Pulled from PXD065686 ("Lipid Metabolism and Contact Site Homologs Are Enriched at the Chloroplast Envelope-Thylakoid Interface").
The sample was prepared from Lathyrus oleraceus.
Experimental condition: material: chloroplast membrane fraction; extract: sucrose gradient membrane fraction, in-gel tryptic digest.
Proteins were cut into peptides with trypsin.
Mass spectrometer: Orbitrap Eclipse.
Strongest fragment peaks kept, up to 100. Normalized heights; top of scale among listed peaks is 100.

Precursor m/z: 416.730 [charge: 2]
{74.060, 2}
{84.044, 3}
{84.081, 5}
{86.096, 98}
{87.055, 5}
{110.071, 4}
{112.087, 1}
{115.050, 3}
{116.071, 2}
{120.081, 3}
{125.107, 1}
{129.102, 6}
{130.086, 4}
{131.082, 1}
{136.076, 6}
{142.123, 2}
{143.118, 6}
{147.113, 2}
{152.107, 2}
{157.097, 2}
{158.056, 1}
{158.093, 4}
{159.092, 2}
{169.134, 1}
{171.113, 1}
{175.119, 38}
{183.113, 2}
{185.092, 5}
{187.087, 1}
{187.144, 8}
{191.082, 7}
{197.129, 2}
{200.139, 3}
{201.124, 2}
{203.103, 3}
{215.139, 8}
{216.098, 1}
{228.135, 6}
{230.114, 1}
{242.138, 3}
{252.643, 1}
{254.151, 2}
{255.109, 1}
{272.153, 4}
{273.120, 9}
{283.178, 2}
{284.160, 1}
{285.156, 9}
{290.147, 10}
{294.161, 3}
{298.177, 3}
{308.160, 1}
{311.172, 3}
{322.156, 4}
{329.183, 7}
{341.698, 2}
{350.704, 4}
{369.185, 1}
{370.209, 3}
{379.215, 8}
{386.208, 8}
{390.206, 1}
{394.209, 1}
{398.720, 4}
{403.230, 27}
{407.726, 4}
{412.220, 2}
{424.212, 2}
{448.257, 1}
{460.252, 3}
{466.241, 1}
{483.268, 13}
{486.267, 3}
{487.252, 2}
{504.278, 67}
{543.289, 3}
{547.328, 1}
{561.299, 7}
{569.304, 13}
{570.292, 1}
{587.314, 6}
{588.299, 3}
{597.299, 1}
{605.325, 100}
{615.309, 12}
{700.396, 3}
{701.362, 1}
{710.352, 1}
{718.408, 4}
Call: GGLTTLDR 0.99
Elemental formula: C34H61N11O13
Theoretical neutral mass: 831.4450 Da
Share of listed intensity explained: 74%
Bonds covered: 6 of 7
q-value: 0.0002
From protein: Omega-3 fatty acid desaturase (KIW84_076713, A0A9D4VX86)
Residues: 338-345
Taxon: Pisum sativum
Measured neutral mass: 831.445 Da
Peak labels: y1 +R at 175.119; y2 +D at 290.147; y3 +L at 403.230; y4 +T at 504.278; y4²⁺ at 252.643; y5 +T at 605.325; y6 +L at 718.408; b2 +GG at 115.050; b3 +L at 228.135; b4 +T at 329.183; y1-NH3 at 158.093; y2-NH3 at 273.120; y3-NH3 at 386.208; y4-H2O at 486.267; y4-NH3 at 487.252; y5-H2O at 587.314; y5-NH3 at 588.299; y5-H2O²⁺ at 294.161; y6-H2O at 700.396; y6-H2O²⁺ at 350.704; y7-H2O²⁺ at 379.215; b4-H2O at 311.172; b5-H2O at 412.220; a2 at 87.055; a3 at 200.139; prec-H2O²⁺ at 407.726; internal-GL-CO at 143.118; internal-GL at 171.113; internal-TT-H2O at 185.092; internal-LT-CO at 187.144; internal-LT-H2O at 197.129; internal-TT at 203.103; internal-LT at 215.139; Imm-T at 74.060; Imm-L/I at 86.096; Imm-R-NH3 at 112.087